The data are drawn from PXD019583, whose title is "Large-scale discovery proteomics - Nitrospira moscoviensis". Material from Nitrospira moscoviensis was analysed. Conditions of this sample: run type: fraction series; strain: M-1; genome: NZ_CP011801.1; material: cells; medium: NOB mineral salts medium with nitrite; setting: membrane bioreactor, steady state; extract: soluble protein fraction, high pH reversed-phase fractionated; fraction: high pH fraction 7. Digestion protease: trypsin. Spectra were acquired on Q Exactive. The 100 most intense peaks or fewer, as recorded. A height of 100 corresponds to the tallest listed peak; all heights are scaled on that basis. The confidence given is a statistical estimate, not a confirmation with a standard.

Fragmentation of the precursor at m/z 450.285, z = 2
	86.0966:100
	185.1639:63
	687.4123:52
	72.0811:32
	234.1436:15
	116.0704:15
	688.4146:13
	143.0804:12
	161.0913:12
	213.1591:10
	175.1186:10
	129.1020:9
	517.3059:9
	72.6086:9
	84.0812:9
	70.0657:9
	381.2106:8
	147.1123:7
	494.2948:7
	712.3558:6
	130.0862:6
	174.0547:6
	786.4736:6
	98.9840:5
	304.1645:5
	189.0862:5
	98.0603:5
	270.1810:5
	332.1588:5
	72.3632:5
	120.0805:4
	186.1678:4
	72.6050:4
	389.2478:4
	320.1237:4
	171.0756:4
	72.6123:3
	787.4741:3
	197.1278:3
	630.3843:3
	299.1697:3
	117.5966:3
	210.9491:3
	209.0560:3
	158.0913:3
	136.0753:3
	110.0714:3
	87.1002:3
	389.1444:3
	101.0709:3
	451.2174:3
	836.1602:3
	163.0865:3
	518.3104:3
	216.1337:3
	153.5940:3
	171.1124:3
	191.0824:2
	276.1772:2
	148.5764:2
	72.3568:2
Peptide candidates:
1) LVGLQTLR, probability 99%
Modifications: none
Chemical formula: C40H74N12O11
Calculated mass: 898.5600 Da
Matched intensity: 61%
Bond coverage: 6 of 7
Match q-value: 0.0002
Taxon: Nitrospira moscoviensis
Peak annotations: y1 175.12; y3 389.25; y4 517.31; y5 630.38; y6 687.41; y7 786.47; b2 213.16; b3 270.18; y1-17 158.09; b5-17 494.29; a2 185.16; int. GL 171.11; int. GLQ 299.17; immonium V 72.08; immonium L/I 86.10; immonium Q 101.07; immonium L/I 13C 87.10; a2 13C 186.17; y4 13C 518.31; y6 13C 688.41; y7 13C 787.47